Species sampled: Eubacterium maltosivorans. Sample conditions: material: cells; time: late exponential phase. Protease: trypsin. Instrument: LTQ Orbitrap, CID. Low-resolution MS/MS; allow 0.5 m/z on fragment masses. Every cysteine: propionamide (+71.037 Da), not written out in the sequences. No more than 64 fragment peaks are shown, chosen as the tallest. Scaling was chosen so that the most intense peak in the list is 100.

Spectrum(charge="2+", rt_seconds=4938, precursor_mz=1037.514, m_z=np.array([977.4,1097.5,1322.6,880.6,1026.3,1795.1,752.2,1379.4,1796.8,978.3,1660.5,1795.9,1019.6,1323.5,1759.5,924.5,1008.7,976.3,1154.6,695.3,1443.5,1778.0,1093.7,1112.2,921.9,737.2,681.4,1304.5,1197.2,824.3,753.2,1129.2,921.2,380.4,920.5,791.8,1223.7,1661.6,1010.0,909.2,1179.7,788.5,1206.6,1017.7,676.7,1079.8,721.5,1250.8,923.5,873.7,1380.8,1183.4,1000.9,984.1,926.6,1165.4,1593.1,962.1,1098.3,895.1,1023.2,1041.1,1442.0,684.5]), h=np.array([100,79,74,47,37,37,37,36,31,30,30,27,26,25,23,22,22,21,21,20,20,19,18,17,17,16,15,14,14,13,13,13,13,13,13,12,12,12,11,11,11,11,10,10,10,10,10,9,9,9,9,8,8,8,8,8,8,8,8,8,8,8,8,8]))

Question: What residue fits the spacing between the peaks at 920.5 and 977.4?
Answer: Gap 56.9: glycine (G), residue mass 57.0.

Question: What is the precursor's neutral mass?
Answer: Neutral mass: 2073.013 Da; formula: (m/z − 1.00728) × 2.

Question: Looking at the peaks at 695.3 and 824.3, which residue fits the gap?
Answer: Observed 129.0, residue mass 129.0, matched to glutamate (E).

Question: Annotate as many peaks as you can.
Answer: 695.3: b7, 752.2: y7, 753.2: y7 isotope, 824.3: b8, 895.1: y18^2+ or b9, 920.5: y9, 923.5: y19^2+, 977.4: y10, 978.3: y10 isotope, 1026.3: b10, 1097.5: b11, 1098.3: b11 isotope, 1154.6: b12, 1304.5: b14-H2O, 1322.6: b14, 1323.5: b14 isotope, 1379.4: y14, 1660.5: y17, 1661.6: y17 isotope

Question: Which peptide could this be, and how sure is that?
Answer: EVGKPALEAMAGPAPSSTTPY 99%

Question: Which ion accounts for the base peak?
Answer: Assignment for m/z 977.4: y10, i.e. the last 10 residues (GPAPSSTTPY), charge 1+.

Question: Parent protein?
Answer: Propanediol utilization microcompartment protein PduB (CPZ25_010725, A0A4P9C8C6), residues 240 to 260.

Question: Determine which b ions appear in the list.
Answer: b7, b8, b10, b11, b12 and b14.

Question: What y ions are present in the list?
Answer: y7, y9, y10, y14, y17 and y19.